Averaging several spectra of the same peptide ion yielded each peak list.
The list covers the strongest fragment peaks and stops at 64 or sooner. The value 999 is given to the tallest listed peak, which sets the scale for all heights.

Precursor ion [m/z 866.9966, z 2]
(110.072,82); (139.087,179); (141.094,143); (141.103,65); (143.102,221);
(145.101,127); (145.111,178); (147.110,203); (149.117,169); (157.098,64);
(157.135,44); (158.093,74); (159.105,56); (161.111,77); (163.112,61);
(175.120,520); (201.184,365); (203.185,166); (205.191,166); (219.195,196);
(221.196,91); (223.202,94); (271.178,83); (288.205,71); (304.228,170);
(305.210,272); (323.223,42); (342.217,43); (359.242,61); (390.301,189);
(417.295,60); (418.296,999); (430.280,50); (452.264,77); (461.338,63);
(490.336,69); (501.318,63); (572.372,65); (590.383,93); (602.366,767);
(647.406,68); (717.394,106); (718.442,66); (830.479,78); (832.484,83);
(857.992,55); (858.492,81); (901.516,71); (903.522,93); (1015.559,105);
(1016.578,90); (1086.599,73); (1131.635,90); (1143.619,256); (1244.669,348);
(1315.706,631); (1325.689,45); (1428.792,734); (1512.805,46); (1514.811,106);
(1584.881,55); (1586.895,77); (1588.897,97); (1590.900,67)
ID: (+304.21)-LATGANALDTAAAIR
Assignment confidence: very strong, 99%
Modified residues: an iTRAQ 8-plex tag on the N-terminus; Formula: C67[13C]7H129N22[15N]O24; Calculated monoisotopic mass: 1731.9786 Da; Protein: Multidrug efflux pump subunit AcrB (acrB, P31224); Order taken from the database: none
Peak identities: y1-NH3+ at 158.093; y1+ at 175.120; y2-NH3+ at 271.178; y2+ at 288.205; tag ion at 305.210; y3-NH3+ at 342.217; y3+ at 359.242; a1+ at 390.301; b1+ at 418.296; y4+ at 430.280; a2+ at 461.338; y5+ at 501.318; b3-H2O+ at 572.372; b3+ at 590.383; y6+ at 602.366; b4+ at 647.406; y7+ at 717.394; b5+ at 718.442; y8+ at 830.479; b6+ at 832.484; precursor-H2O++ at 857.992; precursor-NH3++ at 858.492; y9+ at 901.516; b7+ at 903.522; y10+ at 1015.559; y10+ M+1 at 1016.578; y11+ at 1086.599; b9+ at 1131.635; y12+ at 1143.619; y13+ at 1244.669; y14+ at 1315.706

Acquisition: This sample is of Escherichia coli origin. Peptide fragmentation: HCD.